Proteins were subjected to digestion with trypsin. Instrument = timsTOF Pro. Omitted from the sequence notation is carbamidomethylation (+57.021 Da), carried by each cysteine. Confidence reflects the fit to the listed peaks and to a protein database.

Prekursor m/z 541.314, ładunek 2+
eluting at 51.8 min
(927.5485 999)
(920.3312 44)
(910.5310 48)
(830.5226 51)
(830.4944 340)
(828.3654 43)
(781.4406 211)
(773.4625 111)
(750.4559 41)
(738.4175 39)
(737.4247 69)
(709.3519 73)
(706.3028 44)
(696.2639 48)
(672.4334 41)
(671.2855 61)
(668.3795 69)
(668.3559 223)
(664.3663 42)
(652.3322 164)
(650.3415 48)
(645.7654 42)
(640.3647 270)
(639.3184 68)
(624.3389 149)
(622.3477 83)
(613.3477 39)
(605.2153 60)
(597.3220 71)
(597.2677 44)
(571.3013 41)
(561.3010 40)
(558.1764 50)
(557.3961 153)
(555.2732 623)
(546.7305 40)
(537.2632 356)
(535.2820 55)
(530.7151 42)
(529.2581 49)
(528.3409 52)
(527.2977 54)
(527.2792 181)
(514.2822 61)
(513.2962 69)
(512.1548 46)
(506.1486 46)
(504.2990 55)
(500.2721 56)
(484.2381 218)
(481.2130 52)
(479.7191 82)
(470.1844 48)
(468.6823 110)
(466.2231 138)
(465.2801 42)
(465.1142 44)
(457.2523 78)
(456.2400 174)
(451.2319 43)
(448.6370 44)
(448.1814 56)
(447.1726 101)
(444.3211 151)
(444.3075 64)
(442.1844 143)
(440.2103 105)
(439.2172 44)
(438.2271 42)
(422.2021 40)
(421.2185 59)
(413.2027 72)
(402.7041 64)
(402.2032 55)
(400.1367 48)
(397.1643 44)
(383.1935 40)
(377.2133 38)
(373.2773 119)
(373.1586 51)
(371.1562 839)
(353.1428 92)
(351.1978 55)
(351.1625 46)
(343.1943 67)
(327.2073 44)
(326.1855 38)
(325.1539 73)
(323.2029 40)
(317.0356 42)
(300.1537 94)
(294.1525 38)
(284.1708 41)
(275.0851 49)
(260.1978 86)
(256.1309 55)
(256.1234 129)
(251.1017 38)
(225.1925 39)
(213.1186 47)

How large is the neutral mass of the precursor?
Multiplying (m/z − 1.00728) by 2 gives a neutral mass of 1080.613 Da.

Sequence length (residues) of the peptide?
The peptide is 11 residues long.

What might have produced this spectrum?
GPPGTDIALLK, confident

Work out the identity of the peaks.
internal-PGT (256.1309) | y2 (260.1978) | internal-DIA (300.1537) | internal-PGTD (371.1562) | y3 (373.2773) | y4 (444.3211) | internal-PGTDI (484.2381) | y10-NH3^2+ (504.2990) | internal-PGTDIA (555.2732) | y5 (557.3961) | y6 (672.4334) | b8 (709.3519) | y7 (773.4625) | y8 (830.4944) | y9-NH3 (910.5310) | y9 (927.5485)

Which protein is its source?
Plasminogen (LOC113114833, A0A6P6QW07, Carassius auratus), residues 659 to 669; the same sequence is also encoded elsewhere (other genes: 1).

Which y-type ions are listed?
y2, y3, y4, y5, y6, y7, y8 and y9.